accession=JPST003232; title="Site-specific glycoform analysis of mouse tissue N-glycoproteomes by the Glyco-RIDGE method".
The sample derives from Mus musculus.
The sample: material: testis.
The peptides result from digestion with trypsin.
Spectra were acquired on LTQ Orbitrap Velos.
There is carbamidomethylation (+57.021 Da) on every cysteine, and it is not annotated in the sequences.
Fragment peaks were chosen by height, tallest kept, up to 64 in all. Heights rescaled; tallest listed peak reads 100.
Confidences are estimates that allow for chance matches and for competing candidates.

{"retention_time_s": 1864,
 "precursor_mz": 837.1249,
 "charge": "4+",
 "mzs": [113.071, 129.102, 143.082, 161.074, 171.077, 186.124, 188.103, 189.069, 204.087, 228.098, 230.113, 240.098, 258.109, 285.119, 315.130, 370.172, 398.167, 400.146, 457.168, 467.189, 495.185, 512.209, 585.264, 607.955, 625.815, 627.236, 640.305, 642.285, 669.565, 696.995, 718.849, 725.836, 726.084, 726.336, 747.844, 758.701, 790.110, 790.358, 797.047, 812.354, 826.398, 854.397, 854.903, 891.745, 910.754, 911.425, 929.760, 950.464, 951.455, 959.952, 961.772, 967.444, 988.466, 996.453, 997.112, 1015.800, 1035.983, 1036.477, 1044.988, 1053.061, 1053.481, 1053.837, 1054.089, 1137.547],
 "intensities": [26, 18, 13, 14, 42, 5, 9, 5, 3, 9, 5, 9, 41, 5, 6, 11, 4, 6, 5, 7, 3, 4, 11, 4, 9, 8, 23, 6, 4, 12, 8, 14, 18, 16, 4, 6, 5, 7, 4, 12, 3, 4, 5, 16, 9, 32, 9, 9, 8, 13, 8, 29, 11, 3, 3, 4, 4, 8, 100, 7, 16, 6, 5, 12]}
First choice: GMP(ox)GSP(ox)GGP(ox)GNDGKP(ox)GPP(ox)GSQGESGRP(ox)GPP(ox)GPSGPR
Conf.: weak
Neutral mass: 3344.470 Da
Fragment assignments:
internal-P(ox)G-CO 143.082
a2+ 161.074
internal-P(ox)G 171.077
internal-GK 186.124
b2+ 189.069
internal-P(ox)GG 228.098
internal-P(ox)GS-H2O 240.098
internal-P(ox)GS 258.109
internal-P(ox)GN 285.119
internal-QGE 315.130
internal-P(ox)GGP(ox)G 398.167
internal-P(ox)GND 400.146
internal-P(ox)GNDG 457.168
internal-P(ox)GGP(ox)GN 512.209
internal-P(ox)GNDGK 585.264
y19+++ 607.955
y13++ 625.815
y20+++ 640.305
y22+++ 696.995
y15++ 718.849
y24+++ 758.701
y34++++ 790.110
y34++++ isotope 790.358
y25+++ 797.047
y17++ 826.398
y18++ 854.903
y28+++ 891.745
y29+++ 910.754
y19++ 911.425
y30+++ 929.760
y10+ 950.464
y20++ 959.952
y31+++ 967.444
y21++ 988.466
y32+++ 996.453
y22-H2O++ 1035.983
y22-NH3++ 1036.477
y22++ 1044.988
y24++ 1137.547